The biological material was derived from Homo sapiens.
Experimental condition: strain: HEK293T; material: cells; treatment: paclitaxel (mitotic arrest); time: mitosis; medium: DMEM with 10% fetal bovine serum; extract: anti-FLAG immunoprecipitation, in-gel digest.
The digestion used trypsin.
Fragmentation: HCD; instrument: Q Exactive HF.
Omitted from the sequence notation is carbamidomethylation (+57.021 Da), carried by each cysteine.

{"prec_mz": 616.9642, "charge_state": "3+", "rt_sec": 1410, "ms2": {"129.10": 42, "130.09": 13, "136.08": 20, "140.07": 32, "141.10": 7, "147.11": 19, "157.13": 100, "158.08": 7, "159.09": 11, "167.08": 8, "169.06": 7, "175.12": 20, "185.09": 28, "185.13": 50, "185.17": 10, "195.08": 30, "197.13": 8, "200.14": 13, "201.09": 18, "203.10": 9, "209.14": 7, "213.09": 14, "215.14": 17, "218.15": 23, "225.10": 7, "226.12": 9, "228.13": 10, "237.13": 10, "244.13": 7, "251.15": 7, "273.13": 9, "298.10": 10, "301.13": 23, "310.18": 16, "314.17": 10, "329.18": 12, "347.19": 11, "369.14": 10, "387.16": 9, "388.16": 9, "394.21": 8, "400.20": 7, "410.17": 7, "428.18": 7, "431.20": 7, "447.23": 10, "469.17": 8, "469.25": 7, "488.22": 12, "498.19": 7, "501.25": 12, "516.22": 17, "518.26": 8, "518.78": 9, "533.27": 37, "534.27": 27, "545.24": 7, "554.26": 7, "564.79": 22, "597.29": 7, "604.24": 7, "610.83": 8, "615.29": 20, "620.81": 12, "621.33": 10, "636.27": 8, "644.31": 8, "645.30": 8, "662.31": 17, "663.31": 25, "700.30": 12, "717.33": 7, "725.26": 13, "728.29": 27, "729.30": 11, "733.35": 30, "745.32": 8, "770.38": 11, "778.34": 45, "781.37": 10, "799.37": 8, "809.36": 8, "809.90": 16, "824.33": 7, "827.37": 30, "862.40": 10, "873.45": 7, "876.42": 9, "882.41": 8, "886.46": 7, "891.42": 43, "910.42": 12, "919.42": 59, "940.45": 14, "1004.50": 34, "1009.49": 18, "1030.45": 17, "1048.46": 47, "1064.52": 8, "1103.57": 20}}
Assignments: y1 +K (147.11) | y2 +Y (310.18) | y3 +H (447.23) | y4 +S (534.27) | y5 +E (663.31) | y6 +D (778.34) | y7 +L (891.42) | y8 +I (1004.50) | y9 +V (1103.57) | y14²⁺ (809.90) | y1-H2O (129.10) | y1-NH3 (130.09) | y5-H2O (645.30) | b2-H2O (213.09) | b5-H2O (428.18) | b8-H2O (827.37) | b9-H2O (940.45) | a2 (203.10) | internal SHY (388.16) | internal YHV (400.20) | internal DESH (469.17) | internal TYHV (501.25) | imm(Y) (136.08)
Candidates: {"ETGGTYHVILDESHYK": "99%"}
Modifications: none; Calculated monoisotopic mass: 1847.8690 Da; Explained intensity: 28%; Order taken from the database: E1-T2, G3-H7